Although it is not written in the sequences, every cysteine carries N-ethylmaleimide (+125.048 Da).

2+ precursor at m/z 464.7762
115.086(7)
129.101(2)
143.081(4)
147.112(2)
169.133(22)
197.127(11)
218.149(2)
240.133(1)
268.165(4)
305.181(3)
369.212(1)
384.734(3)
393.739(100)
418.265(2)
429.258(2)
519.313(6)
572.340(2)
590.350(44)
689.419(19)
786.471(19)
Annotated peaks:
y1	147.11
y2	218.15
y3	305.18
y4	418.27
y5	519.31
y6	590.35
y7	689.42
y8	786.47
y8²⁺	393.74
y9²⁺	429.26
b2	143.08
b3	240.13
y1-H2O	129.10
y6-H2O	572.34
y8-H2O²⁺	384.73
a2	115.09
int PV-CO	169.13
int PV	197.13
int APV	268.17
int PVAT	369.21
Call: AAPVATLSAK (prob. 99%)
PTMs: none; Precursor mass error: -1.2 ppm; Matched intensity: 100%; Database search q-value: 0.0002; Observed mass: 927.538 Da

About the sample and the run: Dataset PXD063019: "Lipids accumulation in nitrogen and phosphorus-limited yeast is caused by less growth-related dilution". The study's record names Yarrowia lipolytica and Rhodotorula toruloides. Sample details: strain: IFO0880; material: cells; method: label-free data-dependent acquisition, Orbitrap Fusion Lumos. The digestion used trypsin. The technique used to fragment the peptides was HCD.